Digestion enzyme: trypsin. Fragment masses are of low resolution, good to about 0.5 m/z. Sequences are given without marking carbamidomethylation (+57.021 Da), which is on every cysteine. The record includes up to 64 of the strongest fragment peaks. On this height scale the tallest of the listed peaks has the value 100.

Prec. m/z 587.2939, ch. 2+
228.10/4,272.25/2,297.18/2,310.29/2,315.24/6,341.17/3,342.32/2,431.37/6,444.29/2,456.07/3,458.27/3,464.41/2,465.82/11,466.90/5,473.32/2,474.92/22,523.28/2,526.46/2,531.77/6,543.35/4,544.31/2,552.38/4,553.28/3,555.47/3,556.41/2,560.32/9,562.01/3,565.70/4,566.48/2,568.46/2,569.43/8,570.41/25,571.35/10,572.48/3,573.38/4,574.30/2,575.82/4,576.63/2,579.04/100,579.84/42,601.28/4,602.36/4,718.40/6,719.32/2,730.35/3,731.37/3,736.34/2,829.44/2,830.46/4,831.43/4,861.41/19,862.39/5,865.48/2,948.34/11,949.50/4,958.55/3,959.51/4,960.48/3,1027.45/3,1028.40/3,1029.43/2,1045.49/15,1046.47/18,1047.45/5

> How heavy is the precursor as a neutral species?
Taking the proton mass 1.00728 off the m/z and then multiplying by 2 gives 1172.573 Da.

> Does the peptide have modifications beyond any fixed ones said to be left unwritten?
No modifications to list.

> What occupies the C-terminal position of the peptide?
Lysine, symbol K.

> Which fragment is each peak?
m/z 310.29: y2
m/z 601.28: y4
m/z 730.35: y5
m/z 829.44: y6
m/z 958.55: y7
m/z 1045.49: y8
m/z 444.29: b4
m/z 573.38: b5
m/z 736.34: b6
m/z 718.40: b6-H2O

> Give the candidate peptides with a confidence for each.
KSEVEYQYK
Match confidence: 0.99

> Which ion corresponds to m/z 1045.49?
The ion y8 accounts for m/z 1045.49: the last 8 residues (SEVEYQYK), charge 1+.

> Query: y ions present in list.
y2, y4, y5, y6, y7 and y8.